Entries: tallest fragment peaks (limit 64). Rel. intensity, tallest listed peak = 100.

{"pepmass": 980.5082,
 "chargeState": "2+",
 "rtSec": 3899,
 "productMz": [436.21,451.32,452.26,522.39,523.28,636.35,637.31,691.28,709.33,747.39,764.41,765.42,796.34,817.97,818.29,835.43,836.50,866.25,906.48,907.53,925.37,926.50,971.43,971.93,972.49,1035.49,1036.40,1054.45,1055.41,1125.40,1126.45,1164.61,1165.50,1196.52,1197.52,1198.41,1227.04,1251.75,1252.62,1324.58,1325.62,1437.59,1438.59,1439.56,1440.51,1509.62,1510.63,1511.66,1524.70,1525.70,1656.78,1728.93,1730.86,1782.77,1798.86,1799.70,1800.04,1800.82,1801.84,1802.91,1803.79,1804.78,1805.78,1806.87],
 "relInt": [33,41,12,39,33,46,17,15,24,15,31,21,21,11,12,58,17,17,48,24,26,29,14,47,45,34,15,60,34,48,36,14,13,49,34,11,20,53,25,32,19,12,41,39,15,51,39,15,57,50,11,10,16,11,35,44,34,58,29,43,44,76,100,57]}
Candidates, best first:
- (tmtpro)-MSWSEEAAQNAK(tmtpro): 0.99
Mods: a TMTpro tag on the N-terminus and a TMTpro tag on K12
Formula: C72[13C]14H136N18[15N]4O27S
Intensity explained: 60%
Source protein: Cysteine-rich secretory protein 1 (CRISP1, Q9XSD3)
Organism: Macaca mulatta
Observed mass: 1959.002 Da
Order not fixed by the main ion series: none
Fragment ions: y1 +K(tmtpro) (451.32) | y2 +A (522.39) | y3 +N (636.35) | y4 +Q (764.41) | y5 +A (835.43) | y6 +A (906.48) | y7 +E (1035.49) | y8 +E (1164.61) | y9 +S (1251.75) | y10 +W (1437.59) | y11 +S (1524.70) | b1 +(tmtpro)-M (436.21) | b3 +SW (709.33) | b4 +S (796.34) | b5 +E (925.37) | b6 +E (1054.45) | b7 +A (1125.40) | b8 +A (1196.52) | b9 +Q (1324.58) | b10 +N (1438.59) | b11 +A (1509.62) | y4-NH3 (747.39) | b3-H2O (691.28) | prec-H2O²⁺ (971.43) | prec-NH3²⁺ (972.49) | y1 13C (452.26) | y3 13C (637.31) | y5 13C (836.50) | y6 13C (907.53) | b6 13C (1055.41) | b7 13C (1126.45) | b8 13C (1197.52) | y9 13C (1252.62) | b9 13C (1325.62) | b10 13C (1439.56) | b11 13C (1510.63) | y11 13C (1525.70)

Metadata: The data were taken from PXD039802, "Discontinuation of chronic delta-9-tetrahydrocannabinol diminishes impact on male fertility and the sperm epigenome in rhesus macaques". Sample species: Macaca mulatta. Protease: trypsin. Mass spectrometer: Orbitrap Fusion. MS2 resolution: low (0.5 m/z tolerance).